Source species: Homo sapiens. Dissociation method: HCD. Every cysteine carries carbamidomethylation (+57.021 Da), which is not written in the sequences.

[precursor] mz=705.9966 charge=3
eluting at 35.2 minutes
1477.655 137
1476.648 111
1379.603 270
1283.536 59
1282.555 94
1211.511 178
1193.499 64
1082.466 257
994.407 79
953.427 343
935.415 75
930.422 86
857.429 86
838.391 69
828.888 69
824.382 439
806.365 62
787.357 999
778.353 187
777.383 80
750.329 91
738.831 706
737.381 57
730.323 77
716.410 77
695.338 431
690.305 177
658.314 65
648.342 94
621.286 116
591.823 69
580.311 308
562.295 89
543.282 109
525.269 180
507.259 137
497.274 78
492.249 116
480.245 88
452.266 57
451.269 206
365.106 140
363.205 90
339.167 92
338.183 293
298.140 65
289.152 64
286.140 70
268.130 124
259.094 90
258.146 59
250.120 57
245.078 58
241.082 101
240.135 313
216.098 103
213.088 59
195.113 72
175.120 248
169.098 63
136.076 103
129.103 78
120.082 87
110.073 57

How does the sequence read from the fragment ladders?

The neutral mass of the precursor (m/z 705.9966, 3+) is 2114.968 Da.

Series: y; read from: C-terminus; start: water plus a proton (19.018):
y1 175.120: +156.102 = R
y2 338.183: +163.063 = Y
y3 451.269: +113.086 = L/I
y4 580.311: +129.042 = E
y5 695.338: +115.027 = D
y6 824.382: +129.044 = E
y7 953.427: +129.045 = E
y8 1082.466: +129.039 = E
y9 1211.511: +129.045 = E
y10 1282.555: +71.044 = A
y11 1379.603: +97.048 = P
y12 1476.648: +97.045 = P
How far from the last y ion to MH+? 639.33 = residues left unassigned

b-ion ladder, read starting at the N-terminus, from a single proton (1.007):
b 258.146: +257.139 = possibly E + K, or R + T (order not shown)
b 543.282: +285.136 = possibly E + R, or V + W (order not shown)
b 737.381: +194.099 = possibly G + H, or P + P (order not shown)

From b 543.282, y 1476.648 and the neutral mass: 97.05 = P

Result: [257.139][285.136]PPPAEEEEDELYR, incomplete where a mass is shown. L = Leu or Ile.

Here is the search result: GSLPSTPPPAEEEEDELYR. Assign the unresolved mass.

- GSL: calculated 257.138, observed 257.139
- PST: calculated 285.132, observed 285.136
Whole peptide: calculated 2114.964 Da, measured 2114.968.

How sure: high
What each peak is:
- 136.076: immonium Y
- 169.098: int. PA
- 175.120: y1
- 195.113: int. PP
- 240.135: b3-H2O
- 241.082: int. EE-H2O
- 245.078: int. ED
- 258.146: b3
- 259.094: int. EE
- 268.130: int. PST-H2O
- 286.140: int. PST
- 298.140: int. PAE
- 338.183: y2
- 339.167: y5-H2O^2+
- 363.205: int. PPPA
- 451.269: y3
- 480.245: int. PSTPP
- 492.249: int. PPPAE
- 525.269: b6-H2O
- 543.282: b6
- 562.295: y4-H2O
- 580.311: y4
- 621.286: int. PPPAEE
- 690.305: y11^2+
- 695.338: y5
- 730.323: y12-NH3^2+
- 737.381: b8
- 738.831: y12^2+
- 778.353: y13-H2O^2+
- 787.357: y13^2+
- 806.365: y6-H2O
- 824.382: y6
- 935.415: y7-H2O
- 953.427: y7
- 1082.466: y8
- 1193.499: y9-H2O
- 1211.511: y9
- 1282.555: y10
- 1379.603: y11
- 1476.648: y12
- 1477.655: y12 isotope